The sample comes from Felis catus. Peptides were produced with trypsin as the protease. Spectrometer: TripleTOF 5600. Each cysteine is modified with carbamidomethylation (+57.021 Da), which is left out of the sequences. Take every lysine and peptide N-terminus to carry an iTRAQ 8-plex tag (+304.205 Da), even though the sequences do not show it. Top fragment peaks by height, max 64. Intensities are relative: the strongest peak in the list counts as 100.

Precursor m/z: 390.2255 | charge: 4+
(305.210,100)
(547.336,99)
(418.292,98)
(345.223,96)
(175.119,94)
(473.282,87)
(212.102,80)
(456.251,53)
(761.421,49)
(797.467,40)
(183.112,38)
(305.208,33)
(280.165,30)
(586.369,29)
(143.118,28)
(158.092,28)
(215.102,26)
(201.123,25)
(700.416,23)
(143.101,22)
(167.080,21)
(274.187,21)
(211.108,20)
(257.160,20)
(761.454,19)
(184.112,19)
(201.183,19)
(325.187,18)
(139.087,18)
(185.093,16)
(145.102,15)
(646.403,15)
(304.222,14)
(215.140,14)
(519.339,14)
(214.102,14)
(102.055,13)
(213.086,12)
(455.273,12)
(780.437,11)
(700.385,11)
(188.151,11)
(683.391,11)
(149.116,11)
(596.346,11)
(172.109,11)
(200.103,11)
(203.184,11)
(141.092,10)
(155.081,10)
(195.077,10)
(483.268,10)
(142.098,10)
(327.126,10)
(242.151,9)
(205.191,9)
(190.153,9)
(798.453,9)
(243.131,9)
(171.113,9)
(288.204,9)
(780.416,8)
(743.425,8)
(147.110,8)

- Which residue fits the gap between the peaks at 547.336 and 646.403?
  Taking the difference yields 99.067, in agreement with valine (V), residue mass 99.068.

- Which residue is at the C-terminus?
  Arginine, i.e. R.

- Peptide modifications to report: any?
  No, none.

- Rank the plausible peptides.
  LEVDPNIQAVR - 0.99

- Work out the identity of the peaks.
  {"imm. E": 102.055, "internal AV-CO": 143.118, "y1-NH3": 158.092, "internal AV": 171.113, "internal QA-CO": 172.109, "y1": 175.119, "internal DP-CO": 185.093, "internal QA": 200.103, "internal PN": 212.102, "internal DP": 213.086, "internal VD": 215.102, "internal IQ": 242.151, "y2-NH3": 257.160, "y2": 274.187, "intact tag": 305.210, "internal PNI": 325.187, "y3": 345.223, "b1": 418.292, "y4-H2O": 455.273, "y4-NH3": 456.251, "y4": 473.282, "a2": 519.339, "b2": 547.336, "y5": 586.369, "b3": 646.403, "y6-NH3": 683.391, "y6": 700.416, "b4-H2O": 743.425, "b4": 761.421, "y7-NH3": 780.437, "y7": 797.467}

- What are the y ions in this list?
  y1, y2, y3, y4, y5, y6 and y7.

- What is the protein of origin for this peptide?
  Keratin, type II cytoskeletal 8 (KRT8, A0ABI8AMH6), residues 123 to 133.